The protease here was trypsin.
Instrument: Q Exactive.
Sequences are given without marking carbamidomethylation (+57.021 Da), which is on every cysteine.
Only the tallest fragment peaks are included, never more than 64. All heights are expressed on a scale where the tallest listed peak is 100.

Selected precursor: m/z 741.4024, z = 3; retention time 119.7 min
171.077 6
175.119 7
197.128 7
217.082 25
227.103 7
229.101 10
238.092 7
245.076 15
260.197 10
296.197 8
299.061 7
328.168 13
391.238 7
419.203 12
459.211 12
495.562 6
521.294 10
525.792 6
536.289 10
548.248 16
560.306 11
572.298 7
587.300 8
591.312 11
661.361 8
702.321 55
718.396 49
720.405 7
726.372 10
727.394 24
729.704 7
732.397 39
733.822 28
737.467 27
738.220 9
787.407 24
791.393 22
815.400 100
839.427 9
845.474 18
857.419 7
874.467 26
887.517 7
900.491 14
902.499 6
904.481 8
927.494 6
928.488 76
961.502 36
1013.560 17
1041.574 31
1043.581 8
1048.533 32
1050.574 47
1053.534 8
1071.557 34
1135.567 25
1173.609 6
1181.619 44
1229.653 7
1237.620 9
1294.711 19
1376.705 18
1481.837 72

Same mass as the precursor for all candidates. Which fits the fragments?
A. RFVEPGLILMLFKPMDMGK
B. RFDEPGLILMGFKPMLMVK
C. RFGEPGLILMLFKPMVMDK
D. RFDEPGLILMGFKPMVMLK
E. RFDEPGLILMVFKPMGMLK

D, peptide RFDEPGLILMGFKPMVMLK.

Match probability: 99%
Fragment annotation: internal DE-CO (217.08), internal EP (227.10), internal PM (229.10), internal DE (245.08), y2 (260.20), internal PMV (328.17), y3 (391.24), b3 (419.20), internal PMVM (459.21), b9^2 (521.29), y9^2 (525.79), b4 (548.25), y10^2 (591.31), b6 (702.32), y6 (718.40), a7 (787.41), b7 (815.40), a8 (900.49), y16^2 (902.50), b8 (928.49), b9 (1041.57), y9 (1050.57), y10 (1181.62), b11 (1229.65), y11 (1294.71), b12 (1376.71)